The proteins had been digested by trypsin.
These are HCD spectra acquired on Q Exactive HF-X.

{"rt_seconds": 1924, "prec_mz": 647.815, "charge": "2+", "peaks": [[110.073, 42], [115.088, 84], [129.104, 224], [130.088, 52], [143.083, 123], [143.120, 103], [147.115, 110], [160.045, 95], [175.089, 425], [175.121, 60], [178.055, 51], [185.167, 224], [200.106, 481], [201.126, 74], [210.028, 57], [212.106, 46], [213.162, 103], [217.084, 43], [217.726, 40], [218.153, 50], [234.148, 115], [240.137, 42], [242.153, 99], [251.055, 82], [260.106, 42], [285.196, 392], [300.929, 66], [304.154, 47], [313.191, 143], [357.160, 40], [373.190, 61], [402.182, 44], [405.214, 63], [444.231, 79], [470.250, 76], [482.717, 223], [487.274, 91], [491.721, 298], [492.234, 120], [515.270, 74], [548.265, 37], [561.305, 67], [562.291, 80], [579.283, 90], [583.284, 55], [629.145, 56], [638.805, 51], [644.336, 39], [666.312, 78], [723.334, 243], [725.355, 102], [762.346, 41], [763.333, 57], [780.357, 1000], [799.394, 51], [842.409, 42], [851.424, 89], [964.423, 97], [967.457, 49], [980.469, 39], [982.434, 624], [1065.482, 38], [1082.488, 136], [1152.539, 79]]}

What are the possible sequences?
AAGLW(ox)GGSSSGNSK, fairly confident, 90%

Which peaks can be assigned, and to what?
| m/z | ion |
|---|---|
| 147.115 | y1 |
| 234.148 | y2 |
| 405.214 | y4 |
| 579.283 | y6 |
| 666.312 | y7 |
| 723.334 | y8 |
| 780.357 | y9 |
| 982.434 | y10 |
| 491.721 | y10^2 |
| 548.265 | y11^2 |
| 1152.539 | y12 |
| 143.083 | b2 |
| 200.106 | b3 |
| 313.191 | b4 |
| 515.270 | b5 |
| 129.104 | y1-H2O |
| 130.088 | y1-NH3 |
| 762.346 | y9-H2O |
| 763.333 | y9-NH3 |
| 964.423 | y10-H2O |
| 482.717 | y10-H2O^2 |
| 115.088 | a2 |
| 285.196 | a4 |
| 487.274 | a5 |
| 638.805 | precursor-H2O^2 |
| 242.153 | AGL internal |
| 260.106 | W(ox)G internal |
| 373.190 | GLW(ox) internal |
| 444.231 | AGLW(ox) internal |

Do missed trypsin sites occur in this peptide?
None were missed.

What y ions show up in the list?
y1, y2, y4, y6, y7, y8, y9, y10, y11 and y12.